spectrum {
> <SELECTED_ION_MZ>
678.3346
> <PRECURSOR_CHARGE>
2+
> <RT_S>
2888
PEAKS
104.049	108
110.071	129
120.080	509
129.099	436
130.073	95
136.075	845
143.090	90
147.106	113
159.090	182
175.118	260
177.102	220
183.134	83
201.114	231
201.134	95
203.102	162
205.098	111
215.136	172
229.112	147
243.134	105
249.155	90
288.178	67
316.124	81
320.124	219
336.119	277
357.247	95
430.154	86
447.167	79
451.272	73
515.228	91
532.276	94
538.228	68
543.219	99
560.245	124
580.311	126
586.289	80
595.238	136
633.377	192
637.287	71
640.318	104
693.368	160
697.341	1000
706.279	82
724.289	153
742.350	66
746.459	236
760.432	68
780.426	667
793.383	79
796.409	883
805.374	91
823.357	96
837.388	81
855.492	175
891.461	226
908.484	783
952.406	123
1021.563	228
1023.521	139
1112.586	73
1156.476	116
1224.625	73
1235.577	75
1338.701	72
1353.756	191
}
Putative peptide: MSNNLVGGFFNR (highly likely)
PTMs: none
Formula: C59H90N18O17S
Calculated mass: 1354.6452 Da
Precursor mass error: +7.0 ppm
Share of listed intensity explained: 27%
Cleavages seen: 7 of 11
Peptide ends: one end was not made by the enzyme
Stretches of unproven order: S2-N3, G8-N11
Fragment assignments:
ion	m/z
y1+	175.118
y5+	640.318
y6+	697.341
y7+	796.409
y9+	1023.521
y11+	1224.625
b4+	447.167
b5+	560.245
b5-NH3+	543.219
internal SNN	316.124
immonium F	120.080

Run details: Proteolysis: trypsin.